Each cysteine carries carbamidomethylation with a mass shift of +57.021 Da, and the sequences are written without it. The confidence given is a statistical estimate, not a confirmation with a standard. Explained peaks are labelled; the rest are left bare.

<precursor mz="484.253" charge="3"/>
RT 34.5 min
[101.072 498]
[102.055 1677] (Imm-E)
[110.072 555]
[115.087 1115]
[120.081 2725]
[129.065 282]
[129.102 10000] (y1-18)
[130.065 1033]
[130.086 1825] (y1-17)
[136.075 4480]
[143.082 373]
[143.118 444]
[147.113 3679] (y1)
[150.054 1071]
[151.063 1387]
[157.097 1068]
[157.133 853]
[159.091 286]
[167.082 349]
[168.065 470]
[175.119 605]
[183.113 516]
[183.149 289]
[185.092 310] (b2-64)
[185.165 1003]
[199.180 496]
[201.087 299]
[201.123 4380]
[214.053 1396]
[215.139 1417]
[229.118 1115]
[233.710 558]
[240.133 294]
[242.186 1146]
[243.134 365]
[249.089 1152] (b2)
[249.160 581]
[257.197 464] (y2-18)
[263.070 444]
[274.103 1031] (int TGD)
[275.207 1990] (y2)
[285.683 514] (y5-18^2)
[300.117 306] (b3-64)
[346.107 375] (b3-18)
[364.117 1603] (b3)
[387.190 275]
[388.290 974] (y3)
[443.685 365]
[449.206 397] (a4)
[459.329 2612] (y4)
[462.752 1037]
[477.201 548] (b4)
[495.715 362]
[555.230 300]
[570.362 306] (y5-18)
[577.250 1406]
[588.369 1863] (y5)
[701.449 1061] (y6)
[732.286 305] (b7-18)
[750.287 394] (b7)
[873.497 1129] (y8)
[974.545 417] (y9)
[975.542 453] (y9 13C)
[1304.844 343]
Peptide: TM[+15.9949]DLTGDLEALKK
Match confidence: almost certain, 99%
Other contenders: -
Modifications: oxidation on M2; Share of listed intensity explained: 50%; Organism: Homo sapiens; Observed mass: 1449.737 Da; Order not shown by the fragments: T1-M2, G6-D7

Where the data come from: The sample is from Homo sapiens. Recorded for this sample: material: lung tissue; clinical group: lung squamous cell carcinoma tumor; method: label-free LC-MS/MS, Q Exactive, basic reversed-phase fractionation; fraction: bRPLC fraction 03. Note that fragmentation was by HCD.